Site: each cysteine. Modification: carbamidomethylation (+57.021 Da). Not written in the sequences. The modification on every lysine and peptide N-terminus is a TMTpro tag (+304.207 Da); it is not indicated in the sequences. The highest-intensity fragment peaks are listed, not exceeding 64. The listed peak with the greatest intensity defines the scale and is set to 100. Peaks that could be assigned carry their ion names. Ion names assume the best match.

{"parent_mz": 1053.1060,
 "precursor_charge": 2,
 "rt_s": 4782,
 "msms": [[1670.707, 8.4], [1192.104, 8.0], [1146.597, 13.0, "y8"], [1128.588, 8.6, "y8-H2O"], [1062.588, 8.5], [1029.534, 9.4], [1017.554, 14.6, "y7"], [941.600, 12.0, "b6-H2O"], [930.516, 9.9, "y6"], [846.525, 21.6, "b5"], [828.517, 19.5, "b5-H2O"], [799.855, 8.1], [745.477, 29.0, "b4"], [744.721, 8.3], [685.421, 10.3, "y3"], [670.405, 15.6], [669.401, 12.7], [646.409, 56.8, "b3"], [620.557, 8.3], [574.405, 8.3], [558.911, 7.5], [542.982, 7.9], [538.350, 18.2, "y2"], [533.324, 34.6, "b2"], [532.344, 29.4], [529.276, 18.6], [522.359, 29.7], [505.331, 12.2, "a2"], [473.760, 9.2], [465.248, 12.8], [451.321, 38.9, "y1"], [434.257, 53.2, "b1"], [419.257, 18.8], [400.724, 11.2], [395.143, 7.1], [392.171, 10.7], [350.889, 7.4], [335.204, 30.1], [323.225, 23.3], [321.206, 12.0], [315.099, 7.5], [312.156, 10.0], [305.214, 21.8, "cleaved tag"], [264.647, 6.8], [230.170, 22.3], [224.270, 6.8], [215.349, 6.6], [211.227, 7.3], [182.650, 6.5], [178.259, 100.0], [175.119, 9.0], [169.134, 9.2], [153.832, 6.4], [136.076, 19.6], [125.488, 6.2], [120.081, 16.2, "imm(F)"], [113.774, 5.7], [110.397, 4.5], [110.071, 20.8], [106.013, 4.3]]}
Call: EVLVTIESSGTFSK, 0.99
Modified residues: only the fixed ones | Formula: C82[13C]14H159N17[15N]4O30 | Mass error: +2.9 ppm | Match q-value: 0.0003 | Taxon: Mus musculus | Order taken from the database: S9-T11

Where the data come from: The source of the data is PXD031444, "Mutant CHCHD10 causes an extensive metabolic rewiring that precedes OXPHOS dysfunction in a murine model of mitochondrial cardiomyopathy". Sample from Mus musculus. The sample: material: heart. The proteins were cleaved with trypsin. Measured on Orbitrap Fusion Lumos (HCD).